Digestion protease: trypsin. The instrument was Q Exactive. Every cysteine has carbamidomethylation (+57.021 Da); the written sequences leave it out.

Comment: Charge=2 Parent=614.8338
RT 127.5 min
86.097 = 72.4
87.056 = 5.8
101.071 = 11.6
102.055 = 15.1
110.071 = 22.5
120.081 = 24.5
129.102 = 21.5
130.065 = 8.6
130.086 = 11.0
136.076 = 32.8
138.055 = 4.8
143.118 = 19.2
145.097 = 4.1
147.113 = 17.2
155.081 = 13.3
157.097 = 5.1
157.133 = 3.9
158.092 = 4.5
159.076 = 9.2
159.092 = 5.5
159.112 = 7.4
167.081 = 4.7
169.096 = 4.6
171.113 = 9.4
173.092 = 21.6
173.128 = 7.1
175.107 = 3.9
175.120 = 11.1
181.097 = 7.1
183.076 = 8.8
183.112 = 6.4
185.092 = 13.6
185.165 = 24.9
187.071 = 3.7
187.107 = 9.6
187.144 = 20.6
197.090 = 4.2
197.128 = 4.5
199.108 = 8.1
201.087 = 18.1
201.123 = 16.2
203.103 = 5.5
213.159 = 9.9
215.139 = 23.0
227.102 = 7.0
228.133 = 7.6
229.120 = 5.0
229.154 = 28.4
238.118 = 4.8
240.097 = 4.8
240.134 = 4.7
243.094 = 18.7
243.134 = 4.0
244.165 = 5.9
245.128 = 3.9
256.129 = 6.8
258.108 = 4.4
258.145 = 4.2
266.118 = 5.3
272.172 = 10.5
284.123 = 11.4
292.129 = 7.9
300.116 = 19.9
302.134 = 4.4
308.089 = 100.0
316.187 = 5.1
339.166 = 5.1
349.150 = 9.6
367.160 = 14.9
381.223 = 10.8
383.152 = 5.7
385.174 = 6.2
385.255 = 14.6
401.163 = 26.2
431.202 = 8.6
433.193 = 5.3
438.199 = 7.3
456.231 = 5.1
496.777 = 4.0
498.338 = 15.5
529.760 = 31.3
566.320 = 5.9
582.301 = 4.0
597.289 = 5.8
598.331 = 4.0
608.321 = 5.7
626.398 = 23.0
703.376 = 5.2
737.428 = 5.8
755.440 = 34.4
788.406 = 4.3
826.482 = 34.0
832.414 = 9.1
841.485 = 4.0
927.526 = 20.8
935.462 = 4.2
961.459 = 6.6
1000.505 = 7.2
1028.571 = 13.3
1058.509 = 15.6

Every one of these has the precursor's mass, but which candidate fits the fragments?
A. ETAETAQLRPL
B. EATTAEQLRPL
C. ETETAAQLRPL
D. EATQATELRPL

It's B: EATTAEQLRPL.

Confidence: confident
Matched peaks: y(2) +PL 229.154, y(3) +R 385.255, y(4) +L 498.338, y(5) +Q 626.398, y(6) +E 755.440, y(7) +A 826.482, y(8) +T 927.526, y(9) +T 1028.571, b(2) +EA 201.087, b(3) +T 302.134, b(9) 1000.505, y(6)-H2O 737.428, b(2)-H2O 183.076, b(3)-H2O 284.123, b(4)-H2O 385.174, a(1) 102.055, a(2) 173.092, imm(L/I) 86.097, imm(Q) 101.071